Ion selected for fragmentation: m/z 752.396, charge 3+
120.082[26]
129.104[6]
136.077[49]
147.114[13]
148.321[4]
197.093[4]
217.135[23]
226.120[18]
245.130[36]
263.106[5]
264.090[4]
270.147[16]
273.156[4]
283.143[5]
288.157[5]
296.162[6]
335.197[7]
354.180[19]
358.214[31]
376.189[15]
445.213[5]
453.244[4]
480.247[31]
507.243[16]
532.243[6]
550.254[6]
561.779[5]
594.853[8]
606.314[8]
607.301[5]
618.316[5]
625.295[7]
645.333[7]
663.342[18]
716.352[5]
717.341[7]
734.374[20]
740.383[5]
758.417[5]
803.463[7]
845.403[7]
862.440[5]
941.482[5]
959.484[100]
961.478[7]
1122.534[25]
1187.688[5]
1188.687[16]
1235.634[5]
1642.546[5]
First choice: SSLFDIIPFLYPQQVGDTSK
Posterior probability: 0.99
Calculated monoisotopic mass: 2254.1522 Da | Explained intensity: 82% | Backbone bonds with an ion: 13 of 19 | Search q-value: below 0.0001 | Measured neutral mass: 2254.166 Da | Stretches of unproven order: S1-L3, F4-D5, P8-F9, G16-D17, T18-S19
Peak labels: F immonium 120.082, y1-H2O 129.104, Y immonium 136.077, y1 147.114, int. PF-CO 217.135, int. PQ 226.120, int. PF 245.130, int. FD 263.106, b3-H2O 270.147, b3 288.157, y3 335.197, int. PQQ 354.180, int. IPF 358.214, int. LFD 376.189, y9^2 480.247, y5 507.243, b5-H2O 532.243, b5 550.254, y10^2 561.779, y6 606.314, y11^2 618.316, int. PQQVGD 625.295, b6-H2O 645.333, b6 663.342, y7-NH3 717.341, y7 734.374, y13^2 740.383, b7-H2O 758.417, y8-NH3 845.403, y8 862.440, y9-H2O 941.482, y9 959.484, y11 1235.634

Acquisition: The sample material stems from Arabidopsis thaliana. The sample: strain: Col-0; genotype: wild type; material: seedlings (cotyledons); treatment: lincomycin; time: 6 days after sowing; extract: soluble protein fraction. Digestion: trypsin. The spectra were recorded on Q Exactive.